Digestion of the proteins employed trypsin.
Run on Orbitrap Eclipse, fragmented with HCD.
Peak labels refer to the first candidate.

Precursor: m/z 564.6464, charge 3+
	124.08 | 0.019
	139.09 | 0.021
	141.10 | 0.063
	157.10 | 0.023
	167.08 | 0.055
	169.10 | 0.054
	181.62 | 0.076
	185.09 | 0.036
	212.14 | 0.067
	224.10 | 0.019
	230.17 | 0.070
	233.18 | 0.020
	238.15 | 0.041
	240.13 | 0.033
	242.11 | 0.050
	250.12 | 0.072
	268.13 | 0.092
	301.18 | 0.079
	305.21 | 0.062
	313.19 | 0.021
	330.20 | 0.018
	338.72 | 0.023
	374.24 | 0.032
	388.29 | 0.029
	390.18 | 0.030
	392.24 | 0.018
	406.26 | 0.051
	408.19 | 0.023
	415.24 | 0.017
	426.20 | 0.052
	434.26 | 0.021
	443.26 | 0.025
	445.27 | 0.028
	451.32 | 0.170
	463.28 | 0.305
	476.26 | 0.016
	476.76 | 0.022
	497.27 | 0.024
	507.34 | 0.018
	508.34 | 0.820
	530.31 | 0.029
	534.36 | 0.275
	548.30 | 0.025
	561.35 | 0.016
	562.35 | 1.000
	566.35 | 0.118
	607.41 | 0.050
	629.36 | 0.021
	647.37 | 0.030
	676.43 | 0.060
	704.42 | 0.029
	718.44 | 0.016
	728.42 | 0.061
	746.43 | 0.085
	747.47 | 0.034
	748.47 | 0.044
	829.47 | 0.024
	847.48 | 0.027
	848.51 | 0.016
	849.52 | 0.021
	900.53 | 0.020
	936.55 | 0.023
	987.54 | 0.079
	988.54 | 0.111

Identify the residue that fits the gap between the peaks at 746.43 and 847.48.
A difference of 101.05 is observed; it matches threonine (T), residue mass 101.05.

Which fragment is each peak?
y1 451.32
y2 508.34
y3 607.41
b1 406.26
b2 463.28
b3 562.35
b5 746.43
b6 847.48
y4-H3PO4 676.43
y4-H3PO4++ 338.72
y5-H3PO4 747.47
y5-H3PO4++ 374.24
y6-H3PO4 848.51
b2-H2O 445.27
b5-H2O 728.42
b6-H2O 829.47
b8-H3PO4 987.54
a3 534.36
a5 718.44
int. GV 157.10
int. PS-H2O 167.08
int. PS 185.09
intact tag 305.21

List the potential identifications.
[+304.2071]-TGVPSTAS[+79.9663]VGK[+304.2071], 99%

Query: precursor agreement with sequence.
The m/z should be 564.6457 in theory, so the error is +1.3 ppm.